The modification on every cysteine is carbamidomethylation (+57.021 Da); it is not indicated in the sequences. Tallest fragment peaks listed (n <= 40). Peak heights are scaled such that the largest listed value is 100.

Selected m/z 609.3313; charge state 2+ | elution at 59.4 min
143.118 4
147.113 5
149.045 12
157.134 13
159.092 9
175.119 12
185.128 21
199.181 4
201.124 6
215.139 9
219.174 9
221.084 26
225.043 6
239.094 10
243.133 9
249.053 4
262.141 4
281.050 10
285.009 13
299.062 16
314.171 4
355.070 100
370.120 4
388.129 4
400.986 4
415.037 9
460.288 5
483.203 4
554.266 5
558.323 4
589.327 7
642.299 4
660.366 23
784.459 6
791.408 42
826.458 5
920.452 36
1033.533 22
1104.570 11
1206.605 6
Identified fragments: 175.12 y1, 460.29 y4, 589.33 y5, 660.37 y6, 791.41 y7, 920.45 y8, 1033.53 y9, 1104.57 y10, 185.13 b2, 157.13 a2, 314.17 int ALE
Top candidate: LALEMAELTAR
Confidence in the match: 99%
Could also be: none close
Modifications: none
Theoretical neutral mass: 1216.6486 Da
Bonds covered: 8 of 10
Species: Homo sapiens
Precursor neutral mass: 1216.648 Da
Termini: one end was not made by the enzyme
Order not fixed by the main ion series: L8-A10

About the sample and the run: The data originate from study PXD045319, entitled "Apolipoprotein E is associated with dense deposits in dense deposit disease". The sample analysed here came from Homo sapiens. The sample: material: laser-microdissected glomeruli (FFPE kidney biopsy); clinical group: C3 glomerulonephritis. enzyme=trypsin.